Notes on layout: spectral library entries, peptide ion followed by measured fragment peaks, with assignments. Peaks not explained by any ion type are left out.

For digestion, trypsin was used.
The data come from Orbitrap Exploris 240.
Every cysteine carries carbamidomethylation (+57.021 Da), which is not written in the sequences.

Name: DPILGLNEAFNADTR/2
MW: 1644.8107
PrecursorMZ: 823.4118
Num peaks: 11
185.091 31 a2
211.144 19 internal PI
213.087 41 b2
276.167 49 y2
326.171 61 b3
576.267 23 y5
723.332 22 y6
794.380 39 y7
1037.480 33 y9
1207.558 100 y11
1320.662 89 y12
Estimated probability: 99%

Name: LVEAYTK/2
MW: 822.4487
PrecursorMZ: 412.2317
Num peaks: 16
129.102 17 y1-H2O
130.086 6 y1-NH3
136.075 100 immonium Y
147.113 26 y1
185.164 91 a2
201.086 12 internal EA
213.160 18 b2
229.118 12 internal VE
230.149 14 y2-H2O
248.160 53 y2
300.156 11 internal VEA
364.149 12 internal EAY
482.266 23 y4
593.292 26 y5-H2O
611.305 94 y5
710.367 51 y6
Estimated probability: 95%

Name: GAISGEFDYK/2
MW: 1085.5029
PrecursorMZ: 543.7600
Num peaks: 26
120.081 4 immonium F
129.066 6 b2
129.102 6 y1-H2O
130.086 2 y1-NH3
136.076 5 immonium Y
145.061 2 internal SG
147.113 5 y1
173.129 4 internal IS-CO
187.072 4 internal GE
201.123 6 internal IS
242.150 5 b3
256.092 2 internal SGE-H2O
263.104 3 internal FD
272.159 2 internal AIS
274.103 7 internal SGE
310.176 31 y2
329.184 3 b4
334.139 2 internal GEF
392.144 3 internal EFD
421.171 3 internal SGEF
425.204 7 y3
449.164 2 internal GEFD
572.270 10 y4
758.335 32 y6
845.368 100 y7
958.448 6 y8
Estimated probability: 99%